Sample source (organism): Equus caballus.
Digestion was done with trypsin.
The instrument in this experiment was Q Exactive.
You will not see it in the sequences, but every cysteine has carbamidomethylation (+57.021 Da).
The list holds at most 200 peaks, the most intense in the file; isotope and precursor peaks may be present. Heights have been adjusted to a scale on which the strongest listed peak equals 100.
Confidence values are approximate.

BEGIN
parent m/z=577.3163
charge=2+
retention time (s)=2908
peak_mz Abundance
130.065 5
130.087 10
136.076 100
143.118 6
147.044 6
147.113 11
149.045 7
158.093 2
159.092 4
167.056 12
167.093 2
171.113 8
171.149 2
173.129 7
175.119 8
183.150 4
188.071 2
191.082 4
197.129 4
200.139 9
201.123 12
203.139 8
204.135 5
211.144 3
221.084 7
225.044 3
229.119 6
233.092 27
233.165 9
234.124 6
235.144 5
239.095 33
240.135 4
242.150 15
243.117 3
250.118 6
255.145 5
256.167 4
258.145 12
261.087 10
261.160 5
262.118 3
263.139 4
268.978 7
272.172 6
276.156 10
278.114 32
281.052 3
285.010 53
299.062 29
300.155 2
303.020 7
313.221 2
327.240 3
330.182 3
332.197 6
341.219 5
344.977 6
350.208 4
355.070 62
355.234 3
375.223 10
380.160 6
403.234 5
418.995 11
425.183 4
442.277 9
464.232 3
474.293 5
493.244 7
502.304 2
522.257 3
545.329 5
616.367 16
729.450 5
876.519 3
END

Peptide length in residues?
Residue count: 10.

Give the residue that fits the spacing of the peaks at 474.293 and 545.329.
They sit 71.036 apart, and that matches alanine (A) (residue mass 71.037).

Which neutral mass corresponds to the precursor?
Subtract 1.00728 from the m/z and multiply the result by 2: 1152.618 Da.

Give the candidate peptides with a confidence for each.
#1 YNFIAAVVEK, high

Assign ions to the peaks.
130.087	y1-NH3
136.076	immonium Y
147.113	y1
242.150	int. AAV
250.118	a2
256.167	int. IAA
258.145	y2-H2O
261.087	b2-NH3
276.156	y2
278.114	b2
332.197	int. FIA
341.219	int. AAVV
355.234	int. IAAV
375.223	y3
403.234	int. FIAA
425.183	b3
474.293	y4
545.329	y5
616.367	y6
729.450	y7
876.519	y8

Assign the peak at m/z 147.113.
At m/z 147.113 the ion is y1, which denotes the last residue (K), charge 1+.

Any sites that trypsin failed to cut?
No missed cleavages.

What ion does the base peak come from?
The signal at m/z 136.076 is annotated immonium Y: the immonium ion of tyrosine.